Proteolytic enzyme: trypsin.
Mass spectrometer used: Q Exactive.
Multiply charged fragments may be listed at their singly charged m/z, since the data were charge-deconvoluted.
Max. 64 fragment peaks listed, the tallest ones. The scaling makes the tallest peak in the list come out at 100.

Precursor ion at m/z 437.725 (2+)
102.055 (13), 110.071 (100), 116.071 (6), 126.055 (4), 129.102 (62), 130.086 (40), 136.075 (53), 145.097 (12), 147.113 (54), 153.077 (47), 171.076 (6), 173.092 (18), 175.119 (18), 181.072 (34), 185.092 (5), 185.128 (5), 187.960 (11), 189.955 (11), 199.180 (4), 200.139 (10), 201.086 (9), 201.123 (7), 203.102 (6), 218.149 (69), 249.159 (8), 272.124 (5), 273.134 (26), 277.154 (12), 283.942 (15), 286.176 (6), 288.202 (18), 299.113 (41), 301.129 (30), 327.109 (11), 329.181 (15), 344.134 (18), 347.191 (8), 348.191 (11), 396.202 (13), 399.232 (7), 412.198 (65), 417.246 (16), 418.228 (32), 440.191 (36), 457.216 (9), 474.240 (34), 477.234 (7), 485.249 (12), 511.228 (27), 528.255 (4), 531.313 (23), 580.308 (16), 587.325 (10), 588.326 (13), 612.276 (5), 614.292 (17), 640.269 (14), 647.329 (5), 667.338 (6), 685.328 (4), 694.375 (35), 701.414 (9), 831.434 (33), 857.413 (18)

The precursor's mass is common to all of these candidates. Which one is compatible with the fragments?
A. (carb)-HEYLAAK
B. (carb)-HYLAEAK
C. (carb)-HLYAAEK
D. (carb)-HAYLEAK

B

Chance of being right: 90%
Ions assigned:
  102.055 immonium E
  110.071 immonium H
  129.102 y1-H2O
  130.086 y1-NH3
  136.075 immonium Y
  147.113 y1
  153.077 a1
  173.092 internal AE-CO
  181.072 b1
  185.128 internal LA
  200.139 y2-H2O
  201.086 internal AE
  201.123 y2-NH3
  218.149 y2
  249.159 internal YL-CO
  272.124 internal AEA
  277.154 internal YL
  329.181 y3-H2O
  344.134 b2
  347.191 y3
  348.191 internal YLA
  418.228 y4
  457.216 b3
  477.234 internal YLAE
  528.255 b4
  531.313 y5
  694.375 y6